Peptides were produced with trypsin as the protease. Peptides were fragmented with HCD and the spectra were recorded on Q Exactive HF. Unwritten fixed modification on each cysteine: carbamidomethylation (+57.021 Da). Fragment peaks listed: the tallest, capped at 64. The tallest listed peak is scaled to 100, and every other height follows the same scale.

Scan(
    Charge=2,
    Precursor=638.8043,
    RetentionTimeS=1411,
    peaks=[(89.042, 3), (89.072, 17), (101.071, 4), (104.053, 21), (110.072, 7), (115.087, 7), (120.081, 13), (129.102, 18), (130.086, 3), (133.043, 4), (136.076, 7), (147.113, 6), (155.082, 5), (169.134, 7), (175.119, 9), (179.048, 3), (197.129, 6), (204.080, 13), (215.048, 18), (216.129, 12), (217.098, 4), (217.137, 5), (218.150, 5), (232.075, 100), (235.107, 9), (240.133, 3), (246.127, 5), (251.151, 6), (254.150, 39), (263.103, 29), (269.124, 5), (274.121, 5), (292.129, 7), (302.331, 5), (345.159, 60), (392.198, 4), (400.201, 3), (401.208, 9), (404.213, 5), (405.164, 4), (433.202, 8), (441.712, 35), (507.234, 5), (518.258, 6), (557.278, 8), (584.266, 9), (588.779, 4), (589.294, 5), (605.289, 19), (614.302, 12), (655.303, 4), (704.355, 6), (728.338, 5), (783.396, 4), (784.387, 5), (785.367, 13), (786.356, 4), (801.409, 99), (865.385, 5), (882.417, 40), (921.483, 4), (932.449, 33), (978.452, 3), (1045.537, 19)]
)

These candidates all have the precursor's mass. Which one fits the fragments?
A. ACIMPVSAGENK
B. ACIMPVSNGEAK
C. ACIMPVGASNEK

Chosen: B (ACIMPVSNGEAK).

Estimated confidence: 0.99
Identified fragments:
m/z 147.113: y1
m/z 218.150: y2
m/z 404.213: y4
m/z 518.258: y5
m/z 605.289: y6
m/z 704.355: y7
m/z 801.409: y8
m/z 401.208: y8(2+)
m/z 932.449: y9
m/z 1045.537: y10
m/z 232.075: b2
m/z 345.159: b3
m/z 129.102: y1-18
m/z 130.086: y1-17
m/z 783.396: y8-18
m/z 784.387: y8-17
m/z 392.198: y8-18(2+)
m/z 204.080: a2
m/z 169.134: int(PV-28)
m/z 197.129: int(PV)
m/z 246.127: int(CI-28)
m/z 274.121: int(CI)
m/z 405.164: int(CIM)
m/z 584.266: int(PVSNGE)
m/z 104.053: imm(M)
m/z 133.043: imm(C(cam))